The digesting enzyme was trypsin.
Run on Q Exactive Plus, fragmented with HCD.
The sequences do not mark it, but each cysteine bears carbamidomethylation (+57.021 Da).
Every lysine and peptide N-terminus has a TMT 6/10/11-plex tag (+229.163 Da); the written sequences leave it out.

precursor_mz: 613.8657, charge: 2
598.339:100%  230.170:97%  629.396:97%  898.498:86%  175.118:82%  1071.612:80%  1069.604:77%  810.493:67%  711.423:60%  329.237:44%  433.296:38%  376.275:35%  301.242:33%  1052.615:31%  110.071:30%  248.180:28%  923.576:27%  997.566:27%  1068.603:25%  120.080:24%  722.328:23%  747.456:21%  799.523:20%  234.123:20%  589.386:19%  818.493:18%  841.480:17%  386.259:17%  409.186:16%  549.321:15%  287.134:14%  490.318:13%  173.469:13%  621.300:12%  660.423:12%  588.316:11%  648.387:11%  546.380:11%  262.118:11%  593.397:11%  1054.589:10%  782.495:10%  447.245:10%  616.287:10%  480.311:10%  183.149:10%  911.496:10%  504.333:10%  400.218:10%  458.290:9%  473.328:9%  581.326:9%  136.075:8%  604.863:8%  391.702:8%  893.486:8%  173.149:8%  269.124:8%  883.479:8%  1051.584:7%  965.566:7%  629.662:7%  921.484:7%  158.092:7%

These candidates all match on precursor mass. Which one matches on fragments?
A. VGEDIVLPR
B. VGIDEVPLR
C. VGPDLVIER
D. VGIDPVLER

C. The number of matched b and y ions is 6 for A, 6 for B, 11 for C and 9 for D.

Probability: 0.99
Peak assignments: b4 598.339; cleaved tag 230.170; y5 629.396; y8 898.498; y1 175.118; b6 810.493; b5 711.423; b1 329.237; a1 301.242; b8 1052.615; b7 923.576; y7 841.480; b2 386.259; y2-NH3 287.134; a6 782.495; y3-NH3 400.218; prec-H2O++ 604.863; y1-NH3 158.092
Another precursor seems to contribute: HLLCGTMPIVNK [z=3] - y1 376.275; b2 480.311; y2 490.318; y3 589.386; b3 593.397; y5 799.523; b6 911.496